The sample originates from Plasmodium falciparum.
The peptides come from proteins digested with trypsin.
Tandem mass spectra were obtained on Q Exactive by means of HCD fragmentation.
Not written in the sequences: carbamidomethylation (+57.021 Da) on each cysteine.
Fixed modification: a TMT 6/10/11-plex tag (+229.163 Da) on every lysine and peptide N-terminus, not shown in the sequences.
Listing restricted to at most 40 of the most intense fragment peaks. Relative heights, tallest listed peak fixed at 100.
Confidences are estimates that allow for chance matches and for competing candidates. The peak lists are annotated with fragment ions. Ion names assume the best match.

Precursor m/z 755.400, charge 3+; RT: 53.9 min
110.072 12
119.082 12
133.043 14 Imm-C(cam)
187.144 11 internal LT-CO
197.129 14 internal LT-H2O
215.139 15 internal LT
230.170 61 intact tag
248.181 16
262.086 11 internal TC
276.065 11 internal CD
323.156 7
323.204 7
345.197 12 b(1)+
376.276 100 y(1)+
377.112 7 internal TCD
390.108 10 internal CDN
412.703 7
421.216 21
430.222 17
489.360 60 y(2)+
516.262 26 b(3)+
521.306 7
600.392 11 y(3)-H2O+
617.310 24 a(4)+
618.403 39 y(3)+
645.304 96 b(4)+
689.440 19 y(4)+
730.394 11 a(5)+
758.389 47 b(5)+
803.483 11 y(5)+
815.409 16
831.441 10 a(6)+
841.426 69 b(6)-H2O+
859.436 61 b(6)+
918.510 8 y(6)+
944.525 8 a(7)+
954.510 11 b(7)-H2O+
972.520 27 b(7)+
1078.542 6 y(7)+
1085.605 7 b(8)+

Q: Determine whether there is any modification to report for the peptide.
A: None to report.

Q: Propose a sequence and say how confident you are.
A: DGNELTLLTCDNAEIK
Assignment confidence: very strong, 99%
Next best: none found

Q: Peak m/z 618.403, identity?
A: That peak, m/z 618.403, is y(3)+: the last 3 residues (EIK), charge 1+.

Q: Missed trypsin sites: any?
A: Zero missed sites.

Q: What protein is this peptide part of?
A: Replication factor A protein 3, putative (PF3D7_1442100, C6S3I6), residues 32 to 47.